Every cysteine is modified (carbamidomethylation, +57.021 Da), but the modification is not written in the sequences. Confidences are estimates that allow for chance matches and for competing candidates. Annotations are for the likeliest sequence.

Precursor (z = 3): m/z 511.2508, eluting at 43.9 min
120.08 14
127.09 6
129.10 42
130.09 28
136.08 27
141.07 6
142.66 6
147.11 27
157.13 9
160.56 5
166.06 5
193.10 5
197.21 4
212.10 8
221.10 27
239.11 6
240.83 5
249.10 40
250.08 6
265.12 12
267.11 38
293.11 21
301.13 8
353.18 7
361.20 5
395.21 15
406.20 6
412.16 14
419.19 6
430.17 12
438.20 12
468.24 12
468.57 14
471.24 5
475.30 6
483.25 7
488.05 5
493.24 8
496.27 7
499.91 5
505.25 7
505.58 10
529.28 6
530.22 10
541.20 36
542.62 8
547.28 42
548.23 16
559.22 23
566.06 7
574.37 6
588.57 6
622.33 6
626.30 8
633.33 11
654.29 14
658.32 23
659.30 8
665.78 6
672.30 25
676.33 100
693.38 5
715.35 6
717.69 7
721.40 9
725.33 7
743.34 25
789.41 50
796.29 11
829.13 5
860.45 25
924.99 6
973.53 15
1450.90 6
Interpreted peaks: y1 +K 147.11; y4 +ERD 547.28; y5 +E 676.33; y6 +I 789.41; y6++ 395.21; y7 +A 860.45; y8 +L 973.53; y10++ +YE 633.33; y11+++ +H 468.24; b2 +EH 267.11; b3 +Y 430.17; b4 +E 559.22; b5 +L 672.30; b6 +A 743.34; b8++ +IE 493.24; y1-H2O 129.10; y1-NH3 130.09; y4-H2O 529.28; y5-H2O 658.32; y5-NH3 659.30; b2-H2O 249.10; b3-H2O 412.16; b4-H2O 541.20; b5-H2O 654.29; b6-H2O 725.33; a2 239.11; a6 715.35; parent-H2O+++ 505.25; internal YE-CO 265.12; internal YE 293.11; internal HY 301.13; internal YEL 406.20; internal EERD 530.22; immonium Y 136.08; y11+++ M+1 468.57; parent-H2O+++ M+1 505.58
Suggested sequence: EHYELAIEERDK (confident)
Calculated monoisotopic mass: 1530.7314 Da; Precursor error: -0.6 ppm; Share of listed intensity explained: 73%; Bonds covered: 9 of 11; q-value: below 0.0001; Source protein: Unconventional myosin-Va isoform X1 (LOC113499869, A0A7E5W6V9); Neutral mass: 1530.731 Da

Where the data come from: The origin of the sample is Trichoplusia ni. Enzymatic digestion was performed using trypsin. The measurements used Orbitrap Exploris 480 as the mass spectrometer and HCD for fragmentation.